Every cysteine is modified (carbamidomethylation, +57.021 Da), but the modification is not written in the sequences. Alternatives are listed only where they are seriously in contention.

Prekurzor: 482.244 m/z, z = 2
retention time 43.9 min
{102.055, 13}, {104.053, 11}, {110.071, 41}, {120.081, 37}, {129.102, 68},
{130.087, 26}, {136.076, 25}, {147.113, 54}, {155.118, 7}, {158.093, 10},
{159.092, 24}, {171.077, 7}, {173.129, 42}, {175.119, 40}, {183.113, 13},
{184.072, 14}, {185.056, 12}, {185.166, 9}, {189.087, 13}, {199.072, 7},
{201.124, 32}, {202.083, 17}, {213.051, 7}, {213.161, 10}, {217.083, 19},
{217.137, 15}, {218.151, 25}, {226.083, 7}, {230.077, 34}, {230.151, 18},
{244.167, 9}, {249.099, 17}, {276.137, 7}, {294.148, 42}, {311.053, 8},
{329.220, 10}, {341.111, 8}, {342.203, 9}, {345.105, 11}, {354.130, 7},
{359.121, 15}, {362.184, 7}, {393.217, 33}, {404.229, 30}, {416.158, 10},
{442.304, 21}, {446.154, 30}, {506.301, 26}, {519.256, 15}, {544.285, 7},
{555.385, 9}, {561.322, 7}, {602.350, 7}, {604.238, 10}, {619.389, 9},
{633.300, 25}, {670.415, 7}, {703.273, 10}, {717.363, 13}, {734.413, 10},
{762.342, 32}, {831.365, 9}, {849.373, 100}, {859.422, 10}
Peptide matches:
- NDDIIVM[Oxidation]K (0.99)
Modifications: oxidation on M7; Calculated mass: 962.4743 Da; Residues the ladder does not order: N1-D2
Fragment assignments:
m/z 147.11: y1 +K
m/z 294.15: y2 +M[Oxidation]
m/z 393.22: y3 +V
m/z 506.30: y4 +I
m/z 619.39: y5 +I
m/z 734.41: y6 +D
m/z 230.08: b2 +ND
m/z 345.11: b3 +D
m/z 129.10: y1-H2O
m/z 130.09: y1-NH3
m/z 230.15: y2-CH4SO
m/z 276.14: y2-H2O
m/z 329.22: y3-CH4SO
m/z 442.30: y4-CH4SO
m/z 555.39: y5-CH4SO
m/z 670.42: y6-CH4SO
m/z 213.05: b2-NH3
m/z 202.08: a2
m/z 342.20: int(DII)
m/z 104.05: imm. M

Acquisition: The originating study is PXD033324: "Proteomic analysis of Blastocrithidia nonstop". Cell pellets lysed in SDT buffer, FASP digestion with trypsin; nanoLC on C18 (100 min gradient) coupled to an Orbitrap Elite, data-dependent top 10 HCD MS/MS. The sample: organism: Blastocrithidia nonstop; strain: p57; material: cells; extract: tryptic peptides (FASP). Proteolysis: trypsin. Instrument: LTQ Orbitrap Elite (fragmentation by HCD).